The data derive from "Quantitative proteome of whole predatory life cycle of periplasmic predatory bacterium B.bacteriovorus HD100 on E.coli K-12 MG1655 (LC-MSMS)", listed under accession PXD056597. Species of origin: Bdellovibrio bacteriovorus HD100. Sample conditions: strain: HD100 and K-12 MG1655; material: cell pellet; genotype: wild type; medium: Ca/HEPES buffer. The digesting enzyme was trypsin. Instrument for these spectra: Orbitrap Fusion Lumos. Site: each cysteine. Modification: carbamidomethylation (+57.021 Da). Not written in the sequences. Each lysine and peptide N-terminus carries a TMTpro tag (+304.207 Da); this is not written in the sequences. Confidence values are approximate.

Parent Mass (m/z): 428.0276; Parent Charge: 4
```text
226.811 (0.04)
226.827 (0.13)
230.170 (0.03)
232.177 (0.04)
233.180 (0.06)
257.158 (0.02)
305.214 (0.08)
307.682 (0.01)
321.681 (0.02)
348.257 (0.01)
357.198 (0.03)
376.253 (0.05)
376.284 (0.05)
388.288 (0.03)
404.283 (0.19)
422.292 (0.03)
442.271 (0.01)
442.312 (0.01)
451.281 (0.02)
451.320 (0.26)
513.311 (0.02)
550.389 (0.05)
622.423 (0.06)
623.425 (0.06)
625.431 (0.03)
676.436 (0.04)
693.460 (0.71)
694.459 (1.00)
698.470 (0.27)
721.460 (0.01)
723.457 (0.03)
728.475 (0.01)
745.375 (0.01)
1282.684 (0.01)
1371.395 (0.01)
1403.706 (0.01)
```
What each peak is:
451.320 → y_1
442.312 → y_2++
376.253 → b_1
513.311 → b_2
257.158 → b_2++
321.681 → b_3++
357.198 → b_4++
348.257 → a_1
305.214 → whole tag
Proposed sequence: AHEALKK 90%
Modified residues: only the fixed ones | Calculated monoisotopic mass: 1708.0817 Da | Precursor error: -0.3 ppm | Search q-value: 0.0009 | Measured neutral mass: 1708.081 Da